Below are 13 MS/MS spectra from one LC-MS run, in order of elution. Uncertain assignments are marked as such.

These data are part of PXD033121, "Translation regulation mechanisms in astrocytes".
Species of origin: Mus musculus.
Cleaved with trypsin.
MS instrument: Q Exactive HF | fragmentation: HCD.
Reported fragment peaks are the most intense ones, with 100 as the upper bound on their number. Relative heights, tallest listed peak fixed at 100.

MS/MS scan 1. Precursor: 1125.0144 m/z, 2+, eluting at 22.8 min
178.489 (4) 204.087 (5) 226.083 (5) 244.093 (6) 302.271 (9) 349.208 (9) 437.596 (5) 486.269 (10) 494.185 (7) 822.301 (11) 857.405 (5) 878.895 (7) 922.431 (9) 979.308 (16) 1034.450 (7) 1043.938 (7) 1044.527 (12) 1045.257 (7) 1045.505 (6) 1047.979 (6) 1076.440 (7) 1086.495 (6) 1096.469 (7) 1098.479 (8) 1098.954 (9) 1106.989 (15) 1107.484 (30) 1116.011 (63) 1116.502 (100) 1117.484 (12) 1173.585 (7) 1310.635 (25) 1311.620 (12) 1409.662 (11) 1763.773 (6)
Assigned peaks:
226.083	b(2)-18
244.093	b(2)
349.208	y(3)
486.269	y(4)
494.185	b(4)
822.301	b(7)-18
857.405	y(7)-17
1044.527	y(9)
1076.440	b(9)
1116.011	precursor-18^2+
1116.502	precursor-17^2+
1173.585	y(10)
1310.635	y(11)
1763.773	b(15)
Ranked matches:
- [Acetyl]-NSYSC[Carbamidomethyl]SVVHEGLHNHHTTK	tentative, 40%
- something unlisted	tentative, 60%

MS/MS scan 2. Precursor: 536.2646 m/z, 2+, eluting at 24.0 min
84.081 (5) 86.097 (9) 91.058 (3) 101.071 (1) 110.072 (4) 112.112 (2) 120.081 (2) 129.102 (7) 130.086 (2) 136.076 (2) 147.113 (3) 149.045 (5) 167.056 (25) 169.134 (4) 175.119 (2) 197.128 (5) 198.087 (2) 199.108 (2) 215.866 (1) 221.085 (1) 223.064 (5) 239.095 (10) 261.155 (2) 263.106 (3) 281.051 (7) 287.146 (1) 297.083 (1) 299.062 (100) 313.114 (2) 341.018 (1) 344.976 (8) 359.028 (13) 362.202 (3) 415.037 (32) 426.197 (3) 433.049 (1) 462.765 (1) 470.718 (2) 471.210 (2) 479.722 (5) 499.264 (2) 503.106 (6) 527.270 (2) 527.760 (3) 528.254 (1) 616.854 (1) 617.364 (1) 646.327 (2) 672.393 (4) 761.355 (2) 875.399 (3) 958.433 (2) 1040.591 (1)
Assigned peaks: -
Ranked matches: unknown

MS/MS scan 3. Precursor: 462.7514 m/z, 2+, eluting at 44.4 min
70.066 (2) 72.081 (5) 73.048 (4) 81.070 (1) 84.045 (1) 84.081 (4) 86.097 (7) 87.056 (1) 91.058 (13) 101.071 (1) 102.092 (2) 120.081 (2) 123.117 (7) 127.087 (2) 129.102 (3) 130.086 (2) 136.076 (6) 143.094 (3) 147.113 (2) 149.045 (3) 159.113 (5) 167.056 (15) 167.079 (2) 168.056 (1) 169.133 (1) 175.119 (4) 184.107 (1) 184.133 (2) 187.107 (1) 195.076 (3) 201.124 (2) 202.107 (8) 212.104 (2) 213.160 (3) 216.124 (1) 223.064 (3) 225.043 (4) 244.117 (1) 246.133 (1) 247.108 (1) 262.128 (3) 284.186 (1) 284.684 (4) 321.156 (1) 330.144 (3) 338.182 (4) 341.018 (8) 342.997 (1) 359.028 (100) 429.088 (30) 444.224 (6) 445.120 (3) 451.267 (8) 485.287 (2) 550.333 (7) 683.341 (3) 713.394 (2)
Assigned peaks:
72.081	imm V
84.045	imm Q-17
86.097	imm L/I
101.071	imm Q
127.087	a(1)
136.076	imm Y
175.119	y(1)
184.107	a(2)
195.076	b(2)-17
212.104	b(2)
321.156	y(2)-17
338.182	y(2)
451.267	y(3)
550.333	y(4)
713.394	y(5)
Ranked matches:
- [Delta:H(2)C(2)]-QGYVIYR	leaning, 70%
- something unlisted	doubtful, 30%

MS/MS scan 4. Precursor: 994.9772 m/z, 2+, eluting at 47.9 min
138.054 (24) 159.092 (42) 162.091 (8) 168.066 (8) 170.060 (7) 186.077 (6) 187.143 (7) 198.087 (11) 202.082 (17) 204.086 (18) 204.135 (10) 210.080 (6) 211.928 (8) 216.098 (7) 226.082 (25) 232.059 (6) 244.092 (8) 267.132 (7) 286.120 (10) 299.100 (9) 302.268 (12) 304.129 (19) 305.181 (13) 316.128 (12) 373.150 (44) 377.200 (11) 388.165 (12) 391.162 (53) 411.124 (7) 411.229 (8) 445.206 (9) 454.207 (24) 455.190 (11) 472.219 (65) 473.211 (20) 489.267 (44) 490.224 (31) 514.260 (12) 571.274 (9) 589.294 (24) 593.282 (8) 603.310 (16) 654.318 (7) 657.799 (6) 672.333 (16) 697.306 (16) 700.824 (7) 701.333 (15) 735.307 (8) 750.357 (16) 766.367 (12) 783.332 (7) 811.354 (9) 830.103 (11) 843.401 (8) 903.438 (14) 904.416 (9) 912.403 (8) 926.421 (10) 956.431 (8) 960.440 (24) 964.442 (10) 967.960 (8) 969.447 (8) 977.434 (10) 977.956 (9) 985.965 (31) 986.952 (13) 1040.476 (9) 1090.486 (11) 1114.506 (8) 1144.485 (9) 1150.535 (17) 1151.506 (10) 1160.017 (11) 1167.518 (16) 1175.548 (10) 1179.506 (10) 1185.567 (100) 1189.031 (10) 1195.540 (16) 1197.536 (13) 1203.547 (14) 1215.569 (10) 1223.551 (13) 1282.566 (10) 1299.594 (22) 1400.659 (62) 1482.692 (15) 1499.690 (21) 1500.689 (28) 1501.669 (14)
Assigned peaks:
162.091	a(1)
198.087	internal TN-18
202.082	internal NS
204.135	y(2)
216.098	internal TN
286.120	b(2)-18
304.129	b(2)
305.181	y(3)
373.150	b(3)-18
391.162	b(3)
472.219	b(4)-18
473.211	b(4)-17
489.267	y(5)
490.224	b(4)
589.294	b(5)
593.282	y(11)^2+
603.310	y(6)
672.333	b(6)-18
697.306	internal PQGHYN
700.824	y(13)^2+
750.357	y(14)^2+
766.367	y(7)
843.401	y(16)^2+
903.438	y(8)
960.440	y(9)
985.965	precursor-18^2+
1185.567	y(11)
1282.566	y(12)-17
1299.594	y(12)
1400.659	y(13)
1482.692	b(13)-18
1500.689	b(13)
Ranked matches:
- [Acetyl]-FNSVVTNPQGHYNPSTGK	fairly confident, 90%
Molecular formula: C87H129N25O29

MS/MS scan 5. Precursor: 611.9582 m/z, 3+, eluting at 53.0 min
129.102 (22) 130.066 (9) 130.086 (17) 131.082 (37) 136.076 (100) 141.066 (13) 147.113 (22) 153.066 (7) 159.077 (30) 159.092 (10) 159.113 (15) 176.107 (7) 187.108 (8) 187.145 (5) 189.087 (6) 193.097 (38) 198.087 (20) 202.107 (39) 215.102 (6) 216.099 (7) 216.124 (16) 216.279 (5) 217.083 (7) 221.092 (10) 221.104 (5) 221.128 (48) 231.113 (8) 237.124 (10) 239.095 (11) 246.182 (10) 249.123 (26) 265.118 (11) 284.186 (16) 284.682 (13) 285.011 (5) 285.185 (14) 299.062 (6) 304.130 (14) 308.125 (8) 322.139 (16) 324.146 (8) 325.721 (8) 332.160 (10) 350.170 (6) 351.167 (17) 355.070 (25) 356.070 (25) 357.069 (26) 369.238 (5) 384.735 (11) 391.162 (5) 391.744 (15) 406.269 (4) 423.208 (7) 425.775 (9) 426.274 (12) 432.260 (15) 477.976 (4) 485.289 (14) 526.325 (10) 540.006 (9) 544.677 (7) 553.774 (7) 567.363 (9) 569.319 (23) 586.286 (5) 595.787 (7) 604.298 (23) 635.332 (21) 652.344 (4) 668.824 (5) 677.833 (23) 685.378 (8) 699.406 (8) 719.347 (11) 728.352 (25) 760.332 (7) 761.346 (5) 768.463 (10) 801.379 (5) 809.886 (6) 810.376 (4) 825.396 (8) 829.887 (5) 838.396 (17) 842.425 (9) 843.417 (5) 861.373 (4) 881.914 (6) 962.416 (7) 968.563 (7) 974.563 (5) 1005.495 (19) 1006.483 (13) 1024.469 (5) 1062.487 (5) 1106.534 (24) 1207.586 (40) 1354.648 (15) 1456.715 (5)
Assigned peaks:
129.102	y(1)-18
130.086	y(1)-17
131.082	a(2)
136.076	imm Y
141.066	b(2)-18
147.113	y(1)
159.077	b(2)
159.092	imm W
198.087	b(3)-18
216.099	b(3)
246.182	y(2)
304.130	internal GYT-18
308.125	internal SGY
322.139	internal GYT
350.170	y(5)-17^2+
432.260	y(3)
553.774	y(8)^2+
569.319	y(4)
595.787	y(9)-17^2+
604.298	y(9)^2+
668.824	y(10)-18^2+
677.833	y(10)^2+
719.347	y(11)-18^2+
728.352	y(11)^2+
801.379	y(12)-17^2+
809.886	y(12)^2+
829.887	y(13)-17^2+
838.396	y(13)^2+
881.914	y(14)^2+
1106.534	y(8)
1207.586	y(9)
1354.648	y(10)
Ranked matches:
- ASGYTFTNYLM[Oxidation]HWVK	confident, 99%
Molecular formula: C86H120N20O23S
Protein match: Immunoglobulin heavy chain variable region (IGHVDJ, A2KTK0)
Protein's organism: Mus musculus

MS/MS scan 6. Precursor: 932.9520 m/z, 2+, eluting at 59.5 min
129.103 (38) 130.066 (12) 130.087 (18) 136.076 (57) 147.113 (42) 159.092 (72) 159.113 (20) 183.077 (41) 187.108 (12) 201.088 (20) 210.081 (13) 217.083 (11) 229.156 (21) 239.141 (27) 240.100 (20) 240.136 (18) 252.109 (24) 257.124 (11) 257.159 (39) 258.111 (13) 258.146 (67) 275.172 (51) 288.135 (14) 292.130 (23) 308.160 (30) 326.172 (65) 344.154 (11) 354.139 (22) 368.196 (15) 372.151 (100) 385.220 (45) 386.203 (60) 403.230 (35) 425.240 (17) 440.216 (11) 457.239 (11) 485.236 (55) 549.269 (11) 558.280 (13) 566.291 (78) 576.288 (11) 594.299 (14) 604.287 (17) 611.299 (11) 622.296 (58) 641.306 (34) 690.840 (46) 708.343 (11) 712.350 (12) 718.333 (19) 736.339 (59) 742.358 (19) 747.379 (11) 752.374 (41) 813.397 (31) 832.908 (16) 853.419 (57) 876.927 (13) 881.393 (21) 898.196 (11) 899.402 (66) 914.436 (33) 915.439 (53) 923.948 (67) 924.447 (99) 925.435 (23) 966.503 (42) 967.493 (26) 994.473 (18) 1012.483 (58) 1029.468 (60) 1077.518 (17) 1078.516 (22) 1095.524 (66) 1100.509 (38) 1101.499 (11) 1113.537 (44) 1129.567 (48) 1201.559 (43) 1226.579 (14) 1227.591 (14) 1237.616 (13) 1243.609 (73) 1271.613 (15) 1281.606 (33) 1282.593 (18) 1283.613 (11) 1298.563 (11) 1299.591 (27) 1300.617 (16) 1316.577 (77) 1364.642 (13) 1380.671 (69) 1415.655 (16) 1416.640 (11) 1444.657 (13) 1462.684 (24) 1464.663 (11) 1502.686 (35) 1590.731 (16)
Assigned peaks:
129.103	y(1)-18
130.087	y(1)-17
136.076	imm Y
147.113	y(1)
159.092	imm W
183.077	b(2)-18
201.088	b(2)
240.100	b(3)-18
252.109	internal HN
257.124	internal QQ
257.159	y(2)-18
258.111	b(3)
258.146	y(2)-17
275.172	y(2)
288.135	internal TW
292.130	internal YQ
344.154	a(4)
354.139	b(4)-18
372.151	b(4)
385.220	y(3)-18
386.203	y(3)-17
403.230	y(3)
457.239	a(5)
485.236	b(5)
549.269	y(4)-17
566.291	y(4)
594.299	a(6)
604.287	b(6)-18
622.296	b(6)
641.306	b(11)-18^2+
690.840	y(10)^2+
708.343	a(7)
718.333	b(7)-18
736.339	b(7)
747.379	y(11)^2+
752.374	y(5)
832.908	y(13)^2+
853.419	y(6)
881.393	b(8)-18
899.402	b(8)
923.948	precursor-18^2+
924.447	precursor-17^2+
966.503	y(7)
994.473	b(9)-18
1012.483	b(9)
1095.524	b(10)-18
1113.537	b(10)
1129.567	y(8)
1226.579	y(9)-17
1227.591	y(9)-17 iso1
1243.609	y(9)
1281.606	b(11)-18
1282.593	b(11)-17
1380.671	y(10)
1444.657	b(12)-18
1462.684	b(12)
1590.731	b(13)
Ranked matches:
- [Acetyl]-ASGNIHNYLTWYQQK	fairly confident, 90%
Molecular formula: C85H121N23O25
Protein match: LC protein (LC, A0A0C6EL31)
Protein's organism: Mus musculus

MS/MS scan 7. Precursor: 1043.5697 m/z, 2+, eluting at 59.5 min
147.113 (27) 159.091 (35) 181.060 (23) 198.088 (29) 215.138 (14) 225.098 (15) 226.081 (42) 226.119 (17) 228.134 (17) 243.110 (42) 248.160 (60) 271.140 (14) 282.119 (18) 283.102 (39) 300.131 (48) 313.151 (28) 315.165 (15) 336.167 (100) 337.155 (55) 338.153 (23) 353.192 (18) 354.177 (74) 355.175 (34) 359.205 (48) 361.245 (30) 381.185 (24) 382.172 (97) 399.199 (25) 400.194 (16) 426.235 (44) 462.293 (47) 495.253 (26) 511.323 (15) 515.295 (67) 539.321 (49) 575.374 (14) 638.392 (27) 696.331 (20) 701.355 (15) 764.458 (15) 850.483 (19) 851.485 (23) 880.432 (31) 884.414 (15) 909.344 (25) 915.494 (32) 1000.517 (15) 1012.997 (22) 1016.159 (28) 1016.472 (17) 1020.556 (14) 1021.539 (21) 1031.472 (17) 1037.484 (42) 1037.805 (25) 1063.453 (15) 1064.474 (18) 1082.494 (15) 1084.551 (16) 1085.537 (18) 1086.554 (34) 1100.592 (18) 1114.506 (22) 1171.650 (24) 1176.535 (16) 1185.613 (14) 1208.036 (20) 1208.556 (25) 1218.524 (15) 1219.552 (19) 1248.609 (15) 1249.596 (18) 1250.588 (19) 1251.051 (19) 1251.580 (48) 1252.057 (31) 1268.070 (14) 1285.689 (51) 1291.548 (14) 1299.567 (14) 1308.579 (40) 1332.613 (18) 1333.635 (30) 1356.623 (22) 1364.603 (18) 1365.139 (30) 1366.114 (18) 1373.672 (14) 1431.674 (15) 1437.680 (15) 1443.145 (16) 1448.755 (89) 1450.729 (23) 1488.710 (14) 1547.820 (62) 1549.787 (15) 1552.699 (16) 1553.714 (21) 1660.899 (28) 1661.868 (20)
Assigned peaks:
313.151	b(3)
359.205	y(3)
426.235	b(4)
511.323	a(5)
515.295	y(5)
539.321	b(5)
638.392	b(6)
701.355	y(7)
915.494	b(8)
1171.650	b(10)
1285.689	y(12)
1448.755	y(13)
1547.820	y(14)
1660.899	y(15)
Ranked matches:
- SPQLLVYNAK[Carbamidomethyl]TLADGVPSR	leaning, 70%
- something unlisted	doubtful, 30%

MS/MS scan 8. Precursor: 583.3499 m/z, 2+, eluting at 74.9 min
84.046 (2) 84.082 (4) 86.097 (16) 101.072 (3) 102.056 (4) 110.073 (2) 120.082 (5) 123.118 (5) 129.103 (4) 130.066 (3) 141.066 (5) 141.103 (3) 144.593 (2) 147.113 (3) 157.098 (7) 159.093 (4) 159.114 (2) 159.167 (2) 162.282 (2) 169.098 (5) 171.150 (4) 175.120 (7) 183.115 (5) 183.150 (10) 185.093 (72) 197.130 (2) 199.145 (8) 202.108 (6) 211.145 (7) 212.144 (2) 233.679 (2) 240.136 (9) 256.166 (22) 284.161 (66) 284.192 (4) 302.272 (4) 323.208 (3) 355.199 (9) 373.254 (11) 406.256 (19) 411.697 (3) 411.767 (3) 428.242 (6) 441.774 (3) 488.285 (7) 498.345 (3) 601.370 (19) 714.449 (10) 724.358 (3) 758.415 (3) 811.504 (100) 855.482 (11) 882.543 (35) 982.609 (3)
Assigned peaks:
86.097	imm L/I
141.103	internal AP-28
157.098	a(2)
169.098	internal AP
171.150	internal VV-28
175.120	y(1)
183.150	internal PI-28
185.093	b(2)
199.145	internal VV
211.145	internal PI
256.166	a(3)
284.161	b(3)
355.199	b(4)
373.254	y(3)
406.256	y(7)^2+
441.774	y(8)^2+
488.285	y(4)
601.370	y(5)
714.449	y(6)
811.504	y(7)
882.543	y(8)
Ranked matches:
- [Delta:H(2)C(2)]-TGVAPIIDVVR	leaning, 80%
- something unlisted	doubtful, 20%

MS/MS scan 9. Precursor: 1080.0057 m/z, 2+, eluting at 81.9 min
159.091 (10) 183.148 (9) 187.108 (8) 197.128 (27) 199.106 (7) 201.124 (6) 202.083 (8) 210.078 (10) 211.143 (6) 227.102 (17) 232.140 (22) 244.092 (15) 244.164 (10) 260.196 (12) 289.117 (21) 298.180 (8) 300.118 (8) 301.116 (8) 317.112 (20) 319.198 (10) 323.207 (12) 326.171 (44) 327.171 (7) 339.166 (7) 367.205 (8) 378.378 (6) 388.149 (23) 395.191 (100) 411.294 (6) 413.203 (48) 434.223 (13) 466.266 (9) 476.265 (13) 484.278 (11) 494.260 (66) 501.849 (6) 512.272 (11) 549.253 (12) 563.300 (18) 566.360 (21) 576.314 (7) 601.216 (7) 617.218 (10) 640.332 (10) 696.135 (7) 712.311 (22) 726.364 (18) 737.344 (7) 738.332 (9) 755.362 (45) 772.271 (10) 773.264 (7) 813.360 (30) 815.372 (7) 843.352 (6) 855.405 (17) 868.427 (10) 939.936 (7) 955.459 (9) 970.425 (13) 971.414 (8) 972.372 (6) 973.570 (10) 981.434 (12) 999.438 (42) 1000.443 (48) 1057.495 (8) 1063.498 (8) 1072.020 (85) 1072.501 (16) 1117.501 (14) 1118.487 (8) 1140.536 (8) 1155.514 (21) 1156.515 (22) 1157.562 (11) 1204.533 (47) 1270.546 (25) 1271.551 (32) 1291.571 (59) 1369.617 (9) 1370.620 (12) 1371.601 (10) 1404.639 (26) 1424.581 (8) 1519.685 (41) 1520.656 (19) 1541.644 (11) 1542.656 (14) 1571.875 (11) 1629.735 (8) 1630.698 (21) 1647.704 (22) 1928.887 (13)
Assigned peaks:
187.108	internal SV
197.128	b(2)
201.124	internal LS
244.092	internal QD
260.196	y(2)
298.180	a(3)
326.171	b(3)
395.191	b(4)-18
413.203	b(4)
476.265	y(4)
484.278	a(5)
494.260	b(5)-18
512.272	b(5)
563.300	y(5)
640.332	b(6)
726.364	y(6)
737.344	b(7)-18
738.332	b(7)-17
755.362	b(7)
815.372	y(14)-18^2+
855.405	y(7)
868.427	b(8)
955.459	b(9)
970.425	y(8)
1117.501	y(9)
1204.533	y(10)
1291.571	y(11)
1404.639	y(12)
1519.685	y(13)
1629.735	y(14)-18
1630.698	y(14)-17
Ranked matches:
- [Delta:H(2)C(2)]-LGESVQDLSSFDEYSSELK	fairly confident, 85%
- something unlisted	doubtful, 15%
Protein match: V-type proton ATPase subunit H (Atp6v1h, Q8BVE3)
Protein's organism: Mus musculus

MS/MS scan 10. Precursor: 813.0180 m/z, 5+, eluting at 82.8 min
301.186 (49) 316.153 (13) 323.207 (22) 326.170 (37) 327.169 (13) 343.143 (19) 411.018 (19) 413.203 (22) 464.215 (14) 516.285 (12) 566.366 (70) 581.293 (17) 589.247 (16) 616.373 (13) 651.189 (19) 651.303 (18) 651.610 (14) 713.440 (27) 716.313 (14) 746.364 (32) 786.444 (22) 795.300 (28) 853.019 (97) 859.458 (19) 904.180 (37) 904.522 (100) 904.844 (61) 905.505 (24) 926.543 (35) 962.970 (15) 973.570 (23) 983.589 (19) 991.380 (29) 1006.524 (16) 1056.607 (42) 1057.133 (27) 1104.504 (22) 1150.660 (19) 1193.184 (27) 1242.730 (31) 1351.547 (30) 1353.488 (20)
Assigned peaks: -
Ranked matches: no reliable match

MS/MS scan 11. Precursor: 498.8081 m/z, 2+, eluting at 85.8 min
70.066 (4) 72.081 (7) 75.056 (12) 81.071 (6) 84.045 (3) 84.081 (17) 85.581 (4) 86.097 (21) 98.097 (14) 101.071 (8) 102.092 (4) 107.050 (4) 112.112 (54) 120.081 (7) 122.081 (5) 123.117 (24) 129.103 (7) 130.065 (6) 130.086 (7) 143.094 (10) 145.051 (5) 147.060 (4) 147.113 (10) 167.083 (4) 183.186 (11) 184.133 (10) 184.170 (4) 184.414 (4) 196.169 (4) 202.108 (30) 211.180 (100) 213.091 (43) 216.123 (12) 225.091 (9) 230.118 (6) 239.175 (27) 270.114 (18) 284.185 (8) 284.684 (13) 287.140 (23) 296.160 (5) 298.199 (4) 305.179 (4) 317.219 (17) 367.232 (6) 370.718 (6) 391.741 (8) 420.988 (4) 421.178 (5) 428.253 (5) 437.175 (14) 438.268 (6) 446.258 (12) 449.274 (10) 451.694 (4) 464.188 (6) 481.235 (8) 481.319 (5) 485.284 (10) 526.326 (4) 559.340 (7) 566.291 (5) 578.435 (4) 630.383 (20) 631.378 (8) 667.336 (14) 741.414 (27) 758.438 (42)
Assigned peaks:
72.081	imm V
84.045	imm E-18
84.081	imm K-17
86.097	imm L/I
98.097	a(1)
101.071	imm Q
129.103	y(1)-18
130.086	y(1)-17
147.113	y(1)
211.180	a(2)
239.175	b(2)
317.219	y(3)
367.232	b(3)
370.718	y(7)-18^2+
428.253	y(4)-18
438.268	b(4)
446.258	y(4)
559.340	y(5)
630.383	y(6)
741.414	y(7)-17
758.438	y(7)
Ranked matches:
- [Delta:H(2)C(2)]-VLQALEGLK	leaning, 80%
- something unlisted	doubtful, 20%

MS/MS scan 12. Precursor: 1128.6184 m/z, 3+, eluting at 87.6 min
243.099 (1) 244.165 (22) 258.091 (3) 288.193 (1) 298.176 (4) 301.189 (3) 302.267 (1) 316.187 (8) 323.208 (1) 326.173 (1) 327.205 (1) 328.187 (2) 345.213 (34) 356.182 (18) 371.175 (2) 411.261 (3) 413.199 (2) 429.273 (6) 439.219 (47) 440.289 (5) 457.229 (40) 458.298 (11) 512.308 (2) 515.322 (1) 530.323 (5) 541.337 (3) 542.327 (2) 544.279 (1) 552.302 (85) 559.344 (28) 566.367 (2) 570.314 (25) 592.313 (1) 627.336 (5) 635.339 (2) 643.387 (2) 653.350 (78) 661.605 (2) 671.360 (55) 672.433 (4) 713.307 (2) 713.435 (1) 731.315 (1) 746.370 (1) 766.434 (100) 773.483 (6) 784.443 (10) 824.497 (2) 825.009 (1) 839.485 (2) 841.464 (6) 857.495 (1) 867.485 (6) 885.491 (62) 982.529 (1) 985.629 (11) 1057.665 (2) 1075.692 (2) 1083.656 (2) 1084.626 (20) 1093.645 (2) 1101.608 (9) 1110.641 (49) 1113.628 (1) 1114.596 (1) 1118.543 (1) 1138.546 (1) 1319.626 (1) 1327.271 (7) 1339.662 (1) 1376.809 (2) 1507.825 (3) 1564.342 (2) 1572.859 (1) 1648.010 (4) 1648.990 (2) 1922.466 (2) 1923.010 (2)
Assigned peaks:
244.165	y(2)
258.091	b(2)
327.205	y(3)-18
328.187	y(3)-17
345.213	y(3)
371.175	b(3)
440.289	y(4)-18
458.298	y(4)
541.337	y(5)-18
542.327	y(5)-17
559.344	y(5)
672.433	y(6)
713.307	b(6)-18
731.315	b(6)
773.483	y(7)
824.497	y(15)^2+
985.629	y(9)
1327.271	y(24)^2+
1376.809	y(25)^2+
1648.010	y(15)
Ranked matches:
- PC[Carbamidomethyl]IC[Carbamidomethyl]TVPEVSSVFIFPPKPKDVLTITLTPK	fairly confident, 90%
Molecular formula: C157H255N35O43S2

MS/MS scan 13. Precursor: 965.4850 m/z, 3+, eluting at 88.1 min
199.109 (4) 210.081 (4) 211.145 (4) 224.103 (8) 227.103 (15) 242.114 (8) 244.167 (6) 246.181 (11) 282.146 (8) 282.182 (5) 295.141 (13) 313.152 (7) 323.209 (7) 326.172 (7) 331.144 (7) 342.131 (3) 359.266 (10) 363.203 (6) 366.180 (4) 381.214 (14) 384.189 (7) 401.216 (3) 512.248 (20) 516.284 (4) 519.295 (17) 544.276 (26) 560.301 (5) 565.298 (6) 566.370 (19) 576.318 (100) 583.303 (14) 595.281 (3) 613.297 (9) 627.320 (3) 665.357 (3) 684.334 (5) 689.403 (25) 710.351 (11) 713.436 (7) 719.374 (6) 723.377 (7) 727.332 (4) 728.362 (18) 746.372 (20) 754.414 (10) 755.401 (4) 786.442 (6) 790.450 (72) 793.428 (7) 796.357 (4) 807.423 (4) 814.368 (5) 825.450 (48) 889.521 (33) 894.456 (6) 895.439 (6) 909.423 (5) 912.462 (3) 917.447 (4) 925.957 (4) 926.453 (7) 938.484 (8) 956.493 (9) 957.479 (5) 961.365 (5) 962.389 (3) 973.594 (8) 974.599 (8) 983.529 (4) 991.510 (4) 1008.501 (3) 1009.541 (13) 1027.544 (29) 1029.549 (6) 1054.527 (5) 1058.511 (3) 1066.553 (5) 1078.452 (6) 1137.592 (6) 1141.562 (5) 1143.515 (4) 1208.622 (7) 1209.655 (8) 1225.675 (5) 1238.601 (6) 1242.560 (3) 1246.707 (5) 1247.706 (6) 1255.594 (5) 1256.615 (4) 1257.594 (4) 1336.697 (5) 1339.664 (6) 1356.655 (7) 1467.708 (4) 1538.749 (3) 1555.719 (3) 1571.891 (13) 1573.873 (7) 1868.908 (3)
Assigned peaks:
246.181	y(2)
282.146	b(3)-18
359.266	y(3)
519.295	y(4)
565.298	b(6)-18
576.318	y(5)
583.303	b(6)
723.377	y(6)
728.362	b(7)-18
746.372	b(7)
925.957	y(18)-17^2+
926.453	y(18)-17^2+ iso1
938.484	b(9)-18
956.493	b(9)
1009.541	b(10)-18
1027.544	b(10)
1054.527	y(9)
1141.562	y(10)
1238.601	y(11)-17
1255.594	y(11)
1339.664	b(14)
1356.655	y(12)
1467.708	y(13)-17
1538.749	y(14)-17
1555.719	y(14)
Ranked matches:
- TTPPSVYPLAPGSAAQTNSMVTFGC[Carbamidomethyl]LVK	leaning, 75%
- something unlisted	doubtful, 25%